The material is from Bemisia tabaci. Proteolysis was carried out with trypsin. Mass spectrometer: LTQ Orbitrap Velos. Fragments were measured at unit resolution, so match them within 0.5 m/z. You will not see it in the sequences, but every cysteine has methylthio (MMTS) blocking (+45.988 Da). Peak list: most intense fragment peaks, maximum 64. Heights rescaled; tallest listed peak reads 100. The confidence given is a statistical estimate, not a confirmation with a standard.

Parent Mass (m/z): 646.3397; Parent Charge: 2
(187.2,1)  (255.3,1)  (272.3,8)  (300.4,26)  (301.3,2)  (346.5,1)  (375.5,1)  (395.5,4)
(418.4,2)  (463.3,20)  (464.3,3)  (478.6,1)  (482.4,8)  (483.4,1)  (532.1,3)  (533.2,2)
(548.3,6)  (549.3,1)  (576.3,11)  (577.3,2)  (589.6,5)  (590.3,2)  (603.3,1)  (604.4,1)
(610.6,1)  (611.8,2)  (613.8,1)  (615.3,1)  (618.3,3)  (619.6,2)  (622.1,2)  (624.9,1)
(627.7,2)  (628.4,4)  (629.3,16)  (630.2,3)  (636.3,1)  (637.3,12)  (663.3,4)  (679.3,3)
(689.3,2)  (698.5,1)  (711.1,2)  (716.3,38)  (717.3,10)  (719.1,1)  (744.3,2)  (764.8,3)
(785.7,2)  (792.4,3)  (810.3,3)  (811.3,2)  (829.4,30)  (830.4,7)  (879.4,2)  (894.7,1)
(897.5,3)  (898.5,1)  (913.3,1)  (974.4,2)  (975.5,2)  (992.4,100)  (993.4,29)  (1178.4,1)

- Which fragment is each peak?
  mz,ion
482.4,y4
629.3,y5 +F
716.3,y6 +S
829.4,y7 +L
992.4,y8 +Y
300.4,b2 +LW
463.3,b3 +Y
576.3,b4 +L
663.3,b5 +S
810.3,b6 +F
897.5,b7 +S
792.4,b6-18
879.4,b7-18
272.3,a2
548.3,a4
637.3,precursor-18(2+)
483.4,y4 iso1
577.3,b4 iso1
630.2,y5 iso1
717.3,y6 iso1
830.4,y7 iso1
898.5,b7 iso1
993.4,y8 iso1

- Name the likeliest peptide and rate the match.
  LWYLSFSFTK (99%)